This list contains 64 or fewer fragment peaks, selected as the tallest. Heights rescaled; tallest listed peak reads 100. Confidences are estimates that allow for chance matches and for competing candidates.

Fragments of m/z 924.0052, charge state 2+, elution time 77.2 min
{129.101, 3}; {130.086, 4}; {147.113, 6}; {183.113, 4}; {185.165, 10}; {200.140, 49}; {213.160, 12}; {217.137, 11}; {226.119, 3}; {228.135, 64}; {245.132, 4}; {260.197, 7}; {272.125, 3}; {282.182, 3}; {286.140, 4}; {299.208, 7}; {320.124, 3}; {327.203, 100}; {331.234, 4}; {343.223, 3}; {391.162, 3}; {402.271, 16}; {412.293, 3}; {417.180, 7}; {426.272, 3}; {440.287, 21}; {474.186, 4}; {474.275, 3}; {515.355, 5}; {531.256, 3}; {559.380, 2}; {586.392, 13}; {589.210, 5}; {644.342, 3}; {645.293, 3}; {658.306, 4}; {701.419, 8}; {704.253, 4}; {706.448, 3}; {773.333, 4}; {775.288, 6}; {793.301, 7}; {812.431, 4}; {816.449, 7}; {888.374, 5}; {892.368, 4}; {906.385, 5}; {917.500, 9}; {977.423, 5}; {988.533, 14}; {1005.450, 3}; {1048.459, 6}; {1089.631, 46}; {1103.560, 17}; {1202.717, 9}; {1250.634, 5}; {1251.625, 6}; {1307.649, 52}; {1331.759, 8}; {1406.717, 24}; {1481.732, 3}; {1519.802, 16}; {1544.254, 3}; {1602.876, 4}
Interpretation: MIGDVELPQSAFLSVLK (confidence 0.99)
Molecular formula: C84H139N19O25S; Intensity explained: 17%; Bond coverage: 9 of 16; Stretches of unproven order: M1-I2, G3-D4, P8-A11, L13-V15
Annotated peaks: y(10) at 1089.631 | a(2) at 217.137 | y(11) at 1202.717 | y(12) at 1331.759 | b(4) at 417.180 | y(2) at 260.197 | y(1) at 147.113 | b(2) at 245.132 | y(15) at 1602.876 | y(1)-NH3 at 130.086 | b(6) at 645.293 | y(1)-H2O at 129.101 | y(6) at 706.448 | y(5) at 559.380
Probably co-isolated: NIVIVGFDATDDAIAAIK, charge 2, m/z 923.50; its peaks: b(2) at 228.135 | b(3) at 327.203 | y(3) at 331.234 | y(4) at 402.271 | b(4) at 440.287 | y(5) at 515.355 | y(6) at 586.392 | y(7) at 701.419 | y(8) at 816.449 | y(9) at 917.500 | y(10) at 988.533 | y(11) at 1103.560 | y(12) at 1250.634 | y(13) at 1307.649 | y(14) at 1406.717 | y(15) at 1519.802

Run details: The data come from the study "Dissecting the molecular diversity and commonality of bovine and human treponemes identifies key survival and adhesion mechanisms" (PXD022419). Conditions of this sample: organism: Treponema phagedenis; material: cell pellet. The protease here was trypsin. MS instrument: Q Exactive.